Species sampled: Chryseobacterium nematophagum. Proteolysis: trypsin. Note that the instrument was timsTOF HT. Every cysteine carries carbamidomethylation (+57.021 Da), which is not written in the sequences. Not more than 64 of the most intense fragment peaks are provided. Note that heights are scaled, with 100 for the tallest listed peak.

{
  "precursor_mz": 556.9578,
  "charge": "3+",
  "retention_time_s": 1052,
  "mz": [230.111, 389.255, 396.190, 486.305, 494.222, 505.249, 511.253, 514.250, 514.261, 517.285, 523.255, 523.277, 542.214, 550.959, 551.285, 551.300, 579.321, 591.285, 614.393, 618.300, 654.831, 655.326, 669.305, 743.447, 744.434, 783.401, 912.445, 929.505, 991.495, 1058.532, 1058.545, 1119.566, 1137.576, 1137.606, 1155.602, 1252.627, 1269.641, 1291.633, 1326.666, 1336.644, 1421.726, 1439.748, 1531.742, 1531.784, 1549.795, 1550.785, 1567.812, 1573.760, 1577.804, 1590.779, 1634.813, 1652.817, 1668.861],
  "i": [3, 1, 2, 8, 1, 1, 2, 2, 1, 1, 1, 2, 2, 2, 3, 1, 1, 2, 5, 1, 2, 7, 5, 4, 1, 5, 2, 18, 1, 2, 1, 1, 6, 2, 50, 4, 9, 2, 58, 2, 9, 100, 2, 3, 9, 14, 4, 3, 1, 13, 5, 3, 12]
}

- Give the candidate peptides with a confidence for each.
  TQIGNPEGEEKPNKK (confidence 99%)

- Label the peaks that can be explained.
  m/z 230.11: b2
m/z 389.26: y3
m/z 486.31: y4
m/z 514.26: b5
m/z 523.28: y14^3+
m/z 550.96: parent-H2O^3+
m/z 551.29: parent-NH3^3+
m/z 614.39: y5
m/z 654.83: y12-H2O^2+
m/z 655.33: y12-NH3^2+
m/z 743.45: y6
m/z 929.51: y8
m/z 1058.55: y9
m/z 1137.58: y10-H2O
m/z 1155.60: y10
m/z 1252.63: y11-NH3
m/z 1269.64: y11
m/z 1326.67: y12
m/z 1421.73: y13-H2O
m/z 1439.75: y13
m/z 1549.80: y14-H2O
m/z 1550.79: y14-NH3
m/z 1567.81: y14
m/z 1668.86: parent